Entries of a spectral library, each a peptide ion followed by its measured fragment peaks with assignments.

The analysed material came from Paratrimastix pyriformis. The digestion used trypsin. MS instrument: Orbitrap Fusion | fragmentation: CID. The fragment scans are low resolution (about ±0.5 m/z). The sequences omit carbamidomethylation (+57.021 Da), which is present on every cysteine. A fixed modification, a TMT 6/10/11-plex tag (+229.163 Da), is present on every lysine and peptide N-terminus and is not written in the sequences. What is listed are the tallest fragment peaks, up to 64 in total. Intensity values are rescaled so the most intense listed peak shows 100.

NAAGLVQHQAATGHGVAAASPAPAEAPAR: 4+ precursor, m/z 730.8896
343.27	4	y3
356.26	57	y7(2+)
414.23	11	y4
440.34	22	y9(2+)
483.69	6	y10(2+)
543.26	16	y5 or b4
544.31	3	?
581.51	7	?
595.81	3	?
604.96	5	?
614.23	11	y6
616.83	3	?
628.82	21	?
643.21	3	?
652.49	29	b19(3+)
666.28	3	?
669.84	3	?
671.16	3	?
671.97	4	?
675.47	78	?
677.30	3	?
681.51	100	b20(3+)
682.95	5	?
691.32	3	?
694.45	3	?
698.42	5	?
707.88	10	?
711.33	83	y7
712.43	15	y7+i
713.76	20	b21(3+)
715.27	7	?
721.88	12	?
722.60	4	?
737.40	5	?
756.53	3	?
769.87	5	?
782.46	9	y8
783.66	3	y8+i
787.55	3	?
791.27	3	?
793.50	14	?
830.42	3	?
836.47	11	b25(3+) or y27(3+)
860.21	8	b26(3+) or y28(3+)
879.47	40	y9
880.51	7	y9+i
889.07	4	?
907.03	6	b17(2+)
912.68	6	?
942.16	4	?
942.89	3	?
966.51	7	y10
967.51	4	y10+i
977.97	18	b19(2+)
978.65	14	?
1012.51	21	b20-H2O(2+)
1013.14	24	?
1013.79	4	?
1021.74	50	b20(2+)
1022.80	4	?
1096.74	10	b22-H2O(2+)
1105.62	47	b22(2+)
1106.29	45	?
1107.49	4	?
Certainty: 99%

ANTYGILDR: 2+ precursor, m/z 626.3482
229.28	2	?
230.25	13	?
272.27	5	y2-H2O
273.23	13	a1
290.25	3	y2
301.24	10	b1
318.07	1	?
340.16	1	?
368.61	4	?
386.21	9	y3-NH3
387.29	2	?
399.30	1	?
403.27	3	y3
415.28	7	b2
416.19	1	b2+i
472.25	2	?
488.39	4	a3
498.31	2	?
516.26	11	b3 or y4
538.23	1	?
556.21	2	y5-NH3
573.28	8	y5
587.06	1	?
595.33	4	?
596.21	1	?
599.87	1	?
603.16	1	?
604.28	22	?
605.32	7	?
608.55	4	?
617.58	58	precursor-H2O(2+)
618.77	3	?
635.26	2	?
651.46	3	a4
661.27	2	?
679.27	11	b4
736.35	36	y6
737.46	3	y6+i
819.28	1	?
821.49	6	a6
837.45	9	y7
848.54	2	?
849.47	42	b6
850.78	4	?
934.54	5	?
951.59	20	y8
952.97	2	?
961.66	1	?
962.66	21	b7
979.47	1	?
980.52	6	?
981.52	5	?
1022.67	12	?
1033.53	1	?
1059.63	2	?
1060.55	2	b8-NH3
1076.60	3	?
1077.71	100	b8
1079.73	5	?
1093.61	22	?
1094.65	19	?
1095.64	7	?
1096.59	23	?
1097.70	24	?
Certainty: 99%